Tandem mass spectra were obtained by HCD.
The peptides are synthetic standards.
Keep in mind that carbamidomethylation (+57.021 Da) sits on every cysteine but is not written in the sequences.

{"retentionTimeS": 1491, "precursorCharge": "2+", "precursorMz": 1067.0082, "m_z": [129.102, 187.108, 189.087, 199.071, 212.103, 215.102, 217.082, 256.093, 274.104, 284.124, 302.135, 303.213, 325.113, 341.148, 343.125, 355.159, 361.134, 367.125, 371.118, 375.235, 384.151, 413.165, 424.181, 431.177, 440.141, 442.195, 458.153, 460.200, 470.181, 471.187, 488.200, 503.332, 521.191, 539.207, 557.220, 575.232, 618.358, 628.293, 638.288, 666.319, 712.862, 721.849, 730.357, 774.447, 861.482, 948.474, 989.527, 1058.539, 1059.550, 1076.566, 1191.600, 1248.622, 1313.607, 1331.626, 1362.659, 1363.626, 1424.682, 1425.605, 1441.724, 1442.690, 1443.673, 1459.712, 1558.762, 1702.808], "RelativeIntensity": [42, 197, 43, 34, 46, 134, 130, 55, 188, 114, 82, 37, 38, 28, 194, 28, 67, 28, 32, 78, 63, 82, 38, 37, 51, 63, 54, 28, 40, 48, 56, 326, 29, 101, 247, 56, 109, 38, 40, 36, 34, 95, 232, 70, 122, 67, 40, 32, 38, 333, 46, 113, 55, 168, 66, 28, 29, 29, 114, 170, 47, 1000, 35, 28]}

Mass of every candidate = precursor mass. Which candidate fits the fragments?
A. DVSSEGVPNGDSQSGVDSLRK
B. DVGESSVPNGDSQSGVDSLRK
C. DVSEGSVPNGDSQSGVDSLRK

Candidate C. Matches (b and y ions) = 16 for A, 16 for B and 19 for C.

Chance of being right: 99%
Peak annotations:
303.21 y2 +RK
503.33 y4 +SL
618.36 y5 +D
774.45 y7 +GV
861.48 y8 +S
989.53 y9 +Q
1076.57 y10 +S
1191.60 y11 +D
1248.62 y12 +G
1362.66 y13 +N
1459.71 y14 +P
730.36 y14(2+)
1558.76 y15 +V
1702.81 y17 +GS
215.10 b2 +DV
302.14 b3 +S
431.18 b4 +E
488.20 b5 +G
575.23 b6 +S
129.10 y1-H2O
1059.55 y10-NH3
1441.72 y14-H2O
1442.69 y14-NH3
721.85 y14-NH3(2+)
284.12 b3-H2O
413.17 b4-H2O
470.18 b5-H2O
557.22 b6-H2O
187.11 a2
460.20 a5
189.09 int SE-CO
199.07 int SE-H2O
212.10 int PN
217.08 int SE
256.09 int SEG-H2O
274.10 int SEG
361.13 int SEGS
384.15 int PNGD